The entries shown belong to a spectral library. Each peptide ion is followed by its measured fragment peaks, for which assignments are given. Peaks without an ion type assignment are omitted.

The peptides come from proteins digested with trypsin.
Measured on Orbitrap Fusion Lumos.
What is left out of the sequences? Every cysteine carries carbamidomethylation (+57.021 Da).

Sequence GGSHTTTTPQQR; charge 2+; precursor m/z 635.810
175.1194: 0.20 (y1)
225.0974: 0.09 (SH internal)
226.1202: 0.06 (PQ internal)
239.1149: 0.06 (HT internal)
311.1470: 0.22 (a4)
321.1303: 0.09 (b4-H2O)
339.1423: 0.15 (b4)
422.1768: 0.09 (b5-H2O)
440.1940: 0.12 (b5)
511.2632: 0.19 (y4-NH3)
523.2257: 0.07 (b6-H2O)
528.2931: 0.34 (y4)
629.3374: 0.15 (y5)
730.3894: 0.36 (y6)
831.4346: 0.74 (y7)
914.4708: 0.14 (y8-H2O)
932.4825: 1.00 (y8)
1051.5283: 0.34 (y9-H2O)
Match probability: 99%